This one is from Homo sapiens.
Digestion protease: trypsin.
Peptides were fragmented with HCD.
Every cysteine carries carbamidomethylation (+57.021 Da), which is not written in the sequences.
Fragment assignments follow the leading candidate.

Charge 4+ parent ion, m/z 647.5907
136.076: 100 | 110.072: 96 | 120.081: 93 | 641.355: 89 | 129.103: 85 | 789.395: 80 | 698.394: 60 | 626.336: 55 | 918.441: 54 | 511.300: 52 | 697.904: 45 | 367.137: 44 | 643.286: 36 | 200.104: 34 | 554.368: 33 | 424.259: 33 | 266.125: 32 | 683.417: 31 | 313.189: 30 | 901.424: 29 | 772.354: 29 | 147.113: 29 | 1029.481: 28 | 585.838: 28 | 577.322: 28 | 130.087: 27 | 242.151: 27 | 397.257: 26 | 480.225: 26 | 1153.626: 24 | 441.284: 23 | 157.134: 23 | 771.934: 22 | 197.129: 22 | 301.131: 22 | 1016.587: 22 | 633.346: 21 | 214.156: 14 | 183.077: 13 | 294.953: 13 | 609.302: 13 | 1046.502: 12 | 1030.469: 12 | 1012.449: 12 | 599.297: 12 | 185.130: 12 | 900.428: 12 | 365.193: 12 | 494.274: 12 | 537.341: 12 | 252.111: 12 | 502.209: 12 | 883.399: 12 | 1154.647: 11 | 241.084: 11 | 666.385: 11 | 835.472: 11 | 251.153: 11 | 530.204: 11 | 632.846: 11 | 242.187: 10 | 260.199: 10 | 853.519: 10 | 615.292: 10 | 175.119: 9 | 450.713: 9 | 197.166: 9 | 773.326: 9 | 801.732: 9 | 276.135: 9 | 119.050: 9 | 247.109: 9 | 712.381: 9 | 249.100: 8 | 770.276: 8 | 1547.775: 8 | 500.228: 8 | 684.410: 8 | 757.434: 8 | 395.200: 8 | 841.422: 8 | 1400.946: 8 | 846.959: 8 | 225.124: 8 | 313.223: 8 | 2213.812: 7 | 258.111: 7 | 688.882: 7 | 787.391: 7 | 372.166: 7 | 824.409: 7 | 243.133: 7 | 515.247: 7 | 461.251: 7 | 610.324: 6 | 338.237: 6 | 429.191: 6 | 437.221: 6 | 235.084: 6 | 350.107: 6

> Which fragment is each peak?
136.076 [Imm-Y] | 110.072 [Imm-H] | 120.081 [Imm-F] | 641.355 [b11++] | 129.103 [y1-H2O] | 789.395 [y6] | 626.336 [y5] | 918.441 [y7] | 511.300 [y4] | 697.904 [b12++] | 367.137 [int. DNH] | 200.104 [int. AQ] | 554.368 [b5] | 424.259 [b4-NH3] | 266.125 [int. HQ] | 683.417 [b6] | 313.189 [int. LAQ] | 901.424 [y7-NH3] | 772.354 [y6-NH3] | 147.113 [y1] | 1029.481 [y8-NH3] | 577.322 [b10++] | 130.087 [y1-NH3] | 242.151 [int. QL] | 397.257 [y3] | 480.225 [int. DNHI] | 1153.626 [b10] | 441.284 [b4] | 157.134 [int. LA-CO] | 301.131 [int. YH] | 1016.587 [b9] | 214.156 [int. QL-CO] | 609.302 [y5-NH3] | 1046.502 [y8] | 185.130 [int. LA] | 900.428 [y7-H2O] | 365.193 [int. NHI] | 494.274 [y4-NH3] | 537.341 [b5-NH3] | 252.111 [int. NH] | 666.385 [b6-NH3] | 835.472 [b14++] | 251.153 [int. HI] | 530.204 [int. YDNH] | 632.846 [b11-NH3++] | 242.187 [b2] | 260.199 [y2] | 853.519 [b8] | 450.713 [y7-H2O++] | 276.135 [int. FQ] | 500.228 [int. AYHQ] | 395.200 [y6++] | 313.223 [b3] | 258.111 [int. QE] | 688.882 [b12-H2O++] | 372.166 [int. AYH] | 243.133 [int. LQ(deam)] | 515.247 [y8-NH3++] | 429.191 [int. YHQ]

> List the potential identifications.
  KLAQLQ(deam)VAYHQLFQEYDNHIK (near certain)

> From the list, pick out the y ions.
y1, y2, y3, y4, y5, y6, y7 and y8.